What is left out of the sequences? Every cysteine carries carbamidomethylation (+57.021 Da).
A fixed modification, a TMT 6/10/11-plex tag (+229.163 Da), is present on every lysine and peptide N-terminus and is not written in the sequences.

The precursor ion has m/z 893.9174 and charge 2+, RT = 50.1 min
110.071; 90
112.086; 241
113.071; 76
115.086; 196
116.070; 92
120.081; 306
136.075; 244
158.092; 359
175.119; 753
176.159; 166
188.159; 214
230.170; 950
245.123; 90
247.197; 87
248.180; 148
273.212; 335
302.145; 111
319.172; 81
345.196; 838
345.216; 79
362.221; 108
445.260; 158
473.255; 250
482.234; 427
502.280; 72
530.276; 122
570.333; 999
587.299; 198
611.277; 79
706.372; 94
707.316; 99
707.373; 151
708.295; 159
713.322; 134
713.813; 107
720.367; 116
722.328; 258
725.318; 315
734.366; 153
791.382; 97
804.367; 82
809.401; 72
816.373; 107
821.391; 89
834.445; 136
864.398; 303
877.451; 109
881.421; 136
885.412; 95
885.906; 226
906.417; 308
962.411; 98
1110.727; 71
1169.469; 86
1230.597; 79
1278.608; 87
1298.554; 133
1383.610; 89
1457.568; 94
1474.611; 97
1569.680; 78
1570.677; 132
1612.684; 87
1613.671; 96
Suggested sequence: DQGGFGDRNEYGSR (high)
Modifications: only the fixed ones
Chemical formula: C71[13C]4H112N23[15N]O27
Matched intensity: 57%
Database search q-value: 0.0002
Species: Homo sapiens
Residues whose order the peaks leave open: G12-S13
Peak annotations:
110.071; 90 (n/a)
112.086; 241 (immonium R-NH3)
113.071; 76 (n/a)
115.086; 196 (n/a)
116.070; 92 (n/a)
120.081; 306 (immonium F)
136.075; 244 (immonium Y)
158.092; 359 (y1-NH3)
175.119; 753 (y1)
176.159; 166 (n/a)
188.159; 214 (n/a)
230.170; 950 (whole tag)
245.123; 90 (y2-NH3)
247.197; 87 (n/a)
248.180; 148 (n/a)
273.212; 335 (n/a)
302.145; 111 (y3-NH3)
319.172; 81 (y3)
345.196; 838 (b1)
345.216; 79 (n/a)
362.221; 108 (n/a)
445.260; 158 (a2)
473.255; 250 (b2)
482.234; 427 (y4)
502.280; 72 (a3)
530.276; 122 (b3)
570.333; 999 (n/a)
587.299; 198 (b4)
611.277; 79 (y5)
706.372; 94 (a5)
707.316; 99 (y6-H2O)
707.373; 151 (n/a)
708.295; 159 (y6-NH3)
713.322; 134 (n/a)
713.813; 107 (n/a)
720.367; 116 (n/a)
722.328; 258 (n/a)
725.318; 315 (y6)
734.366; 153 (b5)
791.382; 97 (b6)
804.367; 82 (n/a)
809.401; 72 (n/a)
816.373; 107 (n/a)
821.391; 89 (n/a)
834.445; 136 (n/a)
864.398; 303 (y7-NH3)
877.451; 109 (n/a)
881.421; 136 (y7)
885.412; 95 (parent-NH3++)
885.906; 226 (n/a)
906.417; 308 (b7)
962.411; 98 (n/a)
1110.727; 71 (n/a)
1169.469; 86 (n/a)
1230.597; 79 (n/a)
1278.608; 87 (n/a)
1298.554; 133 (n/a)
1383.610; 89 (n/a)
1457.568; 94 (n/a)
1474.611; 97 (n/a)
1569.680; 78 (n/a)
1570.677; 132 (n/a)
1612.684; 87 (n/a)
1613.671; 96 (n/a)

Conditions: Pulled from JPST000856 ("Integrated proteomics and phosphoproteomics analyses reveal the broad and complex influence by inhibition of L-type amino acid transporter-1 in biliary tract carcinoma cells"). The sample analysed here came from Homo sapiens. Recorded for this sample: strain: KKU-213; material: biliary tract cancer cells; extract: whole proteome. Proteins were cut into peptides with trypsin. Acquired on Q Exactive.